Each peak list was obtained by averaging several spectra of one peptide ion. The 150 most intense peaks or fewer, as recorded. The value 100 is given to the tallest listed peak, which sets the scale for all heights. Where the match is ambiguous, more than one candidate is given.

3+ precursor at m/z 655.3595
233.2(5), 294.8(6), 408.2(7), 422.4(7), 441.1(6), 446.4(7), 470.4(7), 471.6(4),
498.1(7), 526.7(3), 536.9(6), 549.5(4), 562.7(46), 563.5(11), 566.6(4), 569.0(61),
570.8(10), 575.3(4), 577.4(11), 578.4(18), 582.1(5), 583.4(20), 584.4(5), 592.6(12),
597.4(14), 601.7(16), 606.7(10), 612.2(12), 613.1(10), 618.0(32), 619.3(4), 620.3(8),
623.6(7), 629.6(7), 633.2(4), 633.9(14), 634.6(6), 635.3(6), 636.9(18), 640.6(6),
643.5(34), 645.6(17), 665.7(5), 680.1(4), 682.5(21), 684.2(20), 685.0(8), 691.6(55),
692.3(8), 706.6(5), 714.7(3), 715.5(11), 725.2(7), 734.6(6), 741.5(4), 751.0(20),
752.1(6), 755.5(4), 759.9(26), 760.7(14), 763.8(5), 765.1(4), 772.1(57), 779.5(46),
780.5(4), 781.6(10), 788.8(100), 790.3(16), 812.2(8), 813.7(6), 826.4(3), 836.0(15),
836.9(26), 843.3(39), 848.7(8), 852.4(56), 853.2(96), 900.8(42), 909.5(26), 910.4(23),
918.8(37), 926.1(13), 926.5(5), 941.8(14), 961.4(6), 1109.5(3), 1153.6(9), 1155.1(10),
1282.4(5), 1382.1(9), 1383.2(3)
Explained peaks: {"422.4": "y3 +KFK", "684.2": "y5 +FD", "812.2": "y6 +K", "578.4": "y9²⁺ +TLE", "691.6": "y11²⁺ +PE", "759.9": "y12²⁺ +H", "788.8": "y13²⁺ +G", "852.4": "y14²⁺ +K", "569.0": "y14³⁺", "926.1": "y15²⁺ +F", "618.0": "y15³⁺", "446.4": "b4", "583.4": "b5 +H", "772.1": "b13²⁺", "836.0": "b14²⁺ +K", "909.5": "b15²⁺ +F", "606.7": "b15³⁺", "633.9": "y10-H2O²⁺", "682.5": "y11-H2O²⁺", "751.0": "y12-H2O²⁺", "779.5": "y13-H2O²⁺", "233.2": "a2", "584.4": "b5 M+1"}
Shortlist:
  LFKGHPETLEKFDKFK [very high]
Chemical formula: C94H142N22O24 | Theoretical neutral mass: 1963.0567 Da | Source protein: Myoglobin (MB, P02144) | Species: Homo sapiens | Order not fixed by the main ion series: P6-E7, T8-E10, F12-D13

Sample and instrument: Biological source: Homo sapiens. Precursor fragmentation: CID. The fragment scans are low resolution (about ±0.5 m/z).